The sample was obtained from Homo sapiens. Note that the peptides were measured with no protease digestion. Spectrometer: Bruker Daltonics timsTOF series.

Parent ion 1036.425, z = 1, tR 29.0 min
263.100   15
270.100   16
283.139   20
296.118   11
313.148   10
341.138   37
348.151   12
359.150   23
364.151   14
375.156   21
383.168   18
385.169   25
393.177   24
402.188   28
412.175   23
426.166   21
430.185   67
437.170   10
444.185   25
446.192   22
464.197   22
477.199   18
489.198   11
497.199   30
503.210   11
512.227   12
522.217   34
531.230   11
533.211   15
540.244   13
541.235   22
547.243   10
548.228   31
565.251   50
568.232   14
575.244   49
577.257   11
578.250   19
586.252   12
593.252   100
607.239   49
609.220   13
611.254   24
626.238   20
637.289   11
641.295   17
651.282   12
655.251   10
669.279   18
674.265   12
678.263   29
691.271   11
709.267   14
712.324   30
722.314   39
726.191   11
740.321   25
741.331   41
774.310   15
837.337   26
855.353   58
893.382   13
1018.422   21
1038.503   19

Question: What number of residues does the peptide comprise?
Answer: Its length is 9 residues.

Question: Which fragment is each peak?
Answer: 444.185 is y3; 607.239 is y4; 678.263 is y5; 359.150 is b4; 430.185 is b5; 593.252 is b6; 740.321 is b7; 855.353 is b8; 426.166 is y3-H2O; 341.138 is b4-H2O; 412.175 is b5-H2O; 575.244 is b6-H2O; 722.314 is b7-H2O; 837.337 is b8-H2O; 565.251 is a6; 712.324 is a7; 1018.422 is prec-H2O; 393.177 is int SAAY; 497.199 is int AYFD

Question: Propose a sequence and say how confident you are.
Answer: AESAAYFDY
Confidence: 0.99

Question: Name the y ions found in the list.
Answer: y3, y4 and y5.

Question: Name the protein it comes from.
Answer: NEDD4 family-interacting protein 1 (NDFIP1, Q9BT67), residues 47 to 55.